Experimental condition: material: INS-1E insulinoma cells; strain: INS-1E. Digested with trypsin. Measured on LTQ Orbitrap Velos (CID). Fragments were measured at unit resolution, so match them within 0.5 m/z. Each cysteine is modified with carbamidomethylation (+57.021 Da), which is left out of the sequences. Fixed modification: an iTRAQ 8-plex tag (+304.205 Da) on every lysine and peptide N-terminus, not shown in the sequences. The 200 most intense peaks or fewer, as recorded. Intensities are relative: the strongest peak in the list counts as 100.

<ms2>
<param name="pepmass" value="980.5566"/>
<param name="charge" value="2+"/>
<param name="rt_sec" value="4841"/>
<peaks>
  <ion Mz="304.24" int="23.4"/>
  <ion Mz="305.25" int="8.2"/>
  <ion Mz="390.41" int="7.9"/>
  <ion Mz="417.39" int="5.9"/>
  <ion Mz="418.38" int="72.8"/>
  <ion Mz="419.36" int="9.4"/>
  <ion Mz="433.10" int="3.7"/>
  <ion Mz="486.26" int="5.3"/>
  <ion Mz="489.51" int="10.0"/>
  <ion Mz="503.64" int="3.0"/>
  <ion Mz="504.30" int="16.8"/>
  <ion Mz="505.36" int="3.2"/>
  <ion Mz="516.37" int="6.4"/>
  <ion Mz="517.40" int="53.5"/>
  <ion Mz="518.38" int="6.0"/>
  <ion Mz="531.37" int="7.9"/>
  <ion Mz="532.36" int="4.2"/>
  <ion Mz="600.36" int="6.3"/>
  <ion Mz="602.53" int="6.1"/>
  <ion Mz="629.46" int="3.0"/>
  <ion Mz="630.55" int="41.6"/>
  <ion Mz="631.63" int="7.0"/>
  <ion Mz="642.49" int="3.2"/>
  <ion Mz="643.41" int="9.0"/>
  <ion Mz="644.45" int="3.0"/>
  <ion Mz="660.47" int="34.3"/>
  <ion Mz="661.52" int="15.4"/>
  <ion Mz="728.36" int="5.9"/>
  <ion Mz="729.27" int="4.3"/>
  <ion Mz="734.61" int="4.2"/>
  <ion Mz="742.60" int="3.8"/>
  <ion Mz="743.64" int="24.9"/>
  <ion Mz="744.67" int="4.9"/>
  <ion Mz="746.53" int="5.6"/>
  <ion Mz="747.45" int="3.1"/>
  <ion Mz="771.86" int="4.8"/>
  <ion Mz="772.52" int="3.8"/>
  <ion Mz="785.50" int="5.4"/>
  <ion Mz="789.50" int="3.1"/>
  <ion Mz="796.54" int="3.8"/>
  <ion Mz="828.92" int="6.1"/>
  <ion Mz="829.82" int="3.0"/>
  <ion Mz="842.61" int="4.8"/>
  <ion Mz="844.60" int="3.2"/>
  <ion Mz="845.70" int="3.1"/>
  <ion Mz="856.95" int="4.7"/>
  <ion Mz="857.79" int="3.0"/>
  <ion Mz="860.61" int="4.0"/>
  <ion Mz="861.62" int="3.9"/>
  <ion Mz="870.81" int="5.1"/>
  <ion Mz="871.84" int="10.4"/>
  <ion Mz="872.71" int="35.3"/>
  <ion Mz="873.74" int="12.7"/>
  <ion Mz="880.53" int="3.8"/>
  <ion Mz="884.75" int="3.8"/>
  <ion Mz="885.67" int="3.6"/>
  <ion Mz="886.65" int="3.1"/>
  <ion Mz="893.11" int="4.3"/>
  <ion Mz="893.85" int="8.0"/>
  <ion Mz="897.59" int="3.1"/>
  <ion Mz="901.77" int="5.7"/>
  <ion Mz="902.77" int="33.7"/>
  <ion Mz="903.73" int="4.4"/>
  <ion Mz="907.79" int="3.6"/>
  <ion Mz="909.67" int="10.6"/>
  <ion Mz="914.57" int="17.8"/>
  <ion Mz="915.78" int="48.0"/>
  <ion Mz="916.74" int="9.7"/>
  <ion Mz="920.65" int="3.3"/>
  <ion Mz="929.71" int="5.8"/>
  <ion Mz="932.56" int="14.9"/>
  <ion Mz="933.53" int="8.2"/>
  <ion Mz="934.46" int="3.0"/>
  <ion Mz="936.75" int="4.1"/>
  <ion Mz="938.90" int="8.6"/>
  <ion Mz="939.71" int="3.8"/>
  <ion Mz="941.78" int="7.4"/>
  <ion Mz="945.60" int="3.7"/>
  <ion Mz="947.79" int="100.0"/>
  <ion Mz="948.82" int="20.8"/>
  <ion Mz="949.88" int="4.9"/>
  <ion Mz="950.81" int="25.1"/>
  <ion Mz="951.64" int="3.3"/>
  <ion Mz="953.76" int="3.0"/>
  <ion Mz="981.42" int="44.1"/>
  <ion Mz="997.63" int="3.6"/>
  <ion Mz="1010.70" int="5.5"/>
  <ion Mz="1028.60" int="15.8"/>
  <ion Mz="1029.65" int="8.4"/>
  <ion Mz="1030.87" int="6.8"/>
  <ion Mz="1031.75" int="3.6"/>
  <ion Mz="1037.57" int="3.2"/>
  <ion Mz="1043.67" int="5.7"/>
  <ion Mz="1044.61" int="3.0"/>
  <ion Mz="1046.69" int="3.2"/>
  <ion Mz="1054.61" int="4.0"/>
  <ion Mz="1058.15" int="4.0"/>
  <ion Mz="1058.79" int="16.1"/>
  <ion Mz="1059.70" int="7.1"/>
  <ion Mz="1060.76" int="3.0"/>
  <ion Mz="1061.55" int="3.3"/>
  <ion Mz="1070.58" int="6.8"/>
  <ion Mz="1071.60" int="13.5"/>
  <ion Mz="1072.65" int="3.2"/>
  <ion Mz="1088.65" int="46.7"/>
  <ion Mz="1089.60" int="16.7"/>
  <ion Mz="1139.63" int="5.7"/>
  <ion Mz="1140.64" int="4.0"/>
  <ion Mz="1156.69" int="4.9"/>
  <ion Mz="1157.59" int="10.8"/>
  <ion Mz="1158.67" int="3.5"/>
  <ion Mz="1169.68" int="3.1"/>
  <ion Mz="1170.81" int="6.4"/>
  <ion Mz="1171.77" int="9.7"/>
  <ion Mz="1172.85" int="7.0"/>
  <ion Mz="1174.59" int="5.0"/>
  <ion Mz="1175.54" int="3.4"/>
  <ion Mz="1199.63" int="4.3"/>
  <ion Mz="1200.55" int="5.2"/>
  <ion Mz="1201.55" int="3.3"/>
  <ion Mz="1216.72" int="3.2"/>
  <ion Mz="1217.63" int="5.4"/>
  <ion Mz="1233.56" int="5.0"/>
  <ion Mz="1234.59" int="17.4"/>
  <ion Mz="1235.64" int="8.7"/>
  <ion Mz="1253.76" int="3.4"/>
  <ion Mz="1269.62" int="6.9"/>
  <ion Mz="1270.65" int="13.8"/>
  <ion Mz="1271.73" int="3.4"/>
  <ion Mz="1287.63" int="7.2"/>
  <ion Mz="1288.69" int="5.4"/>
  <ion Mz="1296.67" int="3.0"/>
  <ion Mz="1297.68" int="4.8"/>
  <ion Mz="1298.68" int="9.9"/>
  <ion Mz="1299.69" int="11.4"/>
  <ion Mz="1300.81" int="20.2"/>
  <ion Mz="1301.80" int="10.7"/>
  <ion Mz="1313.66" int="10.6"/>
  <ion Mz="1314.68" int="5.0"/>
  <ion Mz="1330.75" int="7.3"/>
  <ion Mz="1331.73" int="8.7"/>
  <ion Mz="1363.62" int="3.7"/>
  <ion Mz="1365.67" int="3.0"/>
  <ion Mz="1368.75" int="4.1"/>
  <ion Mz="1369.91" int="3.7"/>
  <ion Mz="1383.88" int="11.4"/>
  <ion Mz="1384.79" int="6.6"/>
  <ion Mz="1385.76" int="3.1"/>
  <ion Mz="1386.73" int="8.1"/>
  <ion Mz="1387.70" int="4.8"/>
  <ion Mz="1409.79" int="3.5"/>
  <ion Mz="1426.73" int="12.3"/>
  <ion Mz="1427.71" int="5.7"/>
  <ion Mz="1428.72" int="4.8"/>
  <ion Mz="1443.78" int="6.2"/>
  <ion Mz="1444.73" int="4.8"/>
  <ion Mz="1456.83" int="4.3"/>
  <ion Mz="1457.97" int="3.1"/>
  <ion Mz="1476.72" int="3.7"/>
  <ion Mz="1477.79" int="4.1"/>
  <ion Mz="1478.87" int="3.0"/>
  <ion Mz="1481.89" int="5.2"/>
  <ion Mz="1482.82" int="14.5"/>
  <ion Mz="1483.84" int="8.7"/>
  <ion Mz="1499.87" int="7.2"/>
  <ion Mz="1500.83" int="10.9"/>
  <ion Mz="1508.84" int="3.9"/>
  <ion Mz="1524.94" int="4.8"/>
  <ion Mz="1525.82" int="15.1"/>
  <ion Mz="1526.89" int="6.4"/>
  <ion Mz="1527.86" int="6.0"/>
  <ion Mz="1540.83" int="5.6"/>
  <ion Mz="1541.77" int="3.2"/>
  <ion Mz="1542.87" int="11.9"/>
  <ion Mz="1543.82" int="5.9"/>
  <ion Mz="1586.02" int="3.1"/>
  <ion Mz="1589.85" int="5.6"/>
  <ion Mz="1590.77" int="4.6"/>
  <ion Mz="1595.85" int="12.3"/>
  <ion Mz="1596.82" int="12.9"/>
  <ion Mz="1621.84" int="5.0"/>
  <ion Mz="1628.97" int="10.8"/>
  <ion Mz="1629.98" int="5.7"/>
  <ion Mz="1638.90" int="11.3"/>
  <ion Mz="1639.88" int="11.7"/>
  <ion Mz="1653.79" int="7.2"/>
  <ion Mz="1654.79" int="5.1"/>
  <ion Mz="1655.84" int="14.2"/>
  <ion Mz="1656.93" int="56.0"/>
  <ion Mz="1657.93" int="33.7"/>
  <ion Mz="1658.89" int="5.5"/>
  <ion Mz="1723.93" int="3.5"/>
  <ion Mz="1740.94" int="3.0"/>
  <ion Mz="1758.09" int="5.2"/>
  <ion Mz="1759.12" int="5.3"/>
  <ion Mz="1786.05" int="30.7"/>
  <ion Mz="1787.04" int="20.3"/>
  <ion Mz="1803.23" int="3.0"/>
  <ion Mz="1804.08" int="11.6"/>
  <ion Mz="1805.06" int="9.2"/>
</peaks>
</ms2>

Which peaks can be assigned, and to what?
- 304.24: y2 +ER
- 504.30: y4 +AE
- 660.47: y5 +R
- 789.50: y6 +E
- 902.77: y7 +L
- 1088.65: y9 +GE
- 1217.63: y10 +E
- 1330.75: y11 +L
- 1443.78: y12 +I
- 1542.87: y13 +V
- 418.38: b1 +L
- 517.40: b2 +V
- 630.55: b3 +I
- 743.64: b4 +L
- 872.71: b5 +E
- 929.71: b6 +G
- 1058.79: b7 +E
- 1171.77: b8 +L
- 1300.81: b9 +E
- 1656.93: b12 +RAE
- 1786.05: b13 +E
- 643.41: y5-NH3
- 1070.58: y9-H2O
- 1071.60: y9-NH3
- 1199.63: y10-H2O
- 1524.94: y13-H2O
- 390.41: a1
- 489.51: a2
- 602.53: a3
- 901.77: a6
- 419.36: b1+i
- 505.36: y4+i
- 518.38: b2+i
- 631.63: b3+i
- 644.45: y5-NH3+i
- 661.52: y5+i
- 744.67: b4+i
- 873.74: b5+i
- 903.73: y7+i
- 1059.70: b7+i
- 1072.65: y9-NH3+i
- 1089.60: y9+i
- 1172.85: b8+i
- 1301.80: b9+i
- 1444.73: y12+i
- 1543.82: y13+i
- 1657.93: b12+i
- 1787.04: b13+i

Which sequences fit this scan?
#1 LVILEGELERAEER 99%

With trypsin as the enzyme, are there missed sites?
n = 1; after R10.

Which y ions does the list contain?
y2, y4, y5, y6, y7, y9, y10, y11, y12 and y13.

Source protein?
Tropomyosin alpha-4 chain (Tpm4, P09495, Rattus norvegicus), residues 133 to 146.

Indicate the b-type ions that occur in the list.
b1, b2, b3, b4, b5, b6, b7, b8, b9, b12 and b13.